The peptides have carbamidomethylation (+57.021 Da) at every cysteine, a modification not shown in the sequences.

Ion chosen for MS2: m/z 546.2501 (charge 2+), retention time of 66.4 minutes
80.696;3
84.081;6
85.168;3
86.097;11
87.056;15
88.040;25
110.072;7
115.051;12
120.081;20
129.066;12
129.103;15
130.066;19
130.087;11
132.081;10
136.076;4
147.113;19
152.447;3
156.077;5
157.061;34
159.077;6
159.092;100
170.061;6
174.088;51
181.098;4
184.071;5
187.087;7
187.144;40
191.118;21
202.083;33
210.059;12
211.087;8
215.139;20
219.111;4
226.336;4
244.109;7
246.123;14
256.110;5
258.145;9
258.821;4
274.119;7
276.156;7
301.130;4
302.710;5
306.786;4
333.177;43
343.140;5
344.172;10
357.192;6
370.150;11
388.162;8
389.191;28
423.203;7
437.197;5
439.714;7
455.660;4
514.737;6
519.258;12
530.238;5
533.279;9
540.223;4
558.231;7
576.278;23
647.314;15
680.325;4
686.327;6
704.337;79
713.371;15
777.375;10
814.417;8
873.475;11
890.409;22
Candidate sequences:
1) NSWGAGWGEK [99%]
Modified residues: none; Molecular formula: C49H66N14O15; Calculated monoisotopic mass: 1090.4832 Da; Mass error: +2.2 ppm; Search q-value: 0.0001; Order not fixed by the main ion series: N1-S2
Peaks accounted for:
- 147.113: y1
- 276.156: y2
- 333.177: y3
- 519.258: y4
- 576.278: y5
- 647.314: y6
- 704.337: y7
- 890.409: y8
- 202.083: b2
- 388.162: b3
- 129.103: y1-H2O
- 130.087: y1-NH3
- 258.145: y2-H2O
- 686.327: y7-H2O
- 437.197: y8-NH3++
- 184.071: b2-H2O
- 370.150: b3-H2O
- 87.056: a1
- 174.088: a2
- 129.066: GA internal
- 244.109: WG internal
- 246.123: SW-CO internal
- 256.110: SW-H2O internal
- 274.119: SW internal
- 301.130: GWG internal
- 84.081: Imm-K-NH3
- 159.092: Imm-W

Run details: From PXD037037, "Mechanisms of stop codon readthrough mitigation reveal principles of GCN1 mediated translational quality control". Organisms in this study: Caenorhabditis elegans and Homo sapiens. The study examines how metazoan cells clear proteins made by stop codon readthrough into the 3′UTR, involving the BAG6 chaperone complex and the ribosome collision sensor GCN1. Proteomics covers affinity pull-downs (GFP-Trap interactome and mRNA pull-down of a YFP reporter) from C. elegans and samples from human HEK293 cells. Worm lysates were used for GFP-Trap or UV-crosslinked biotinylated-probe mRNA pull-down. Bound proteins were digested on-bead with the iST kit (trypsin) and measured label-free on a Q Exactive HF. The digesting enzyme was trypsin. Data were collected with HCD fragmentation on Q Exactive HF.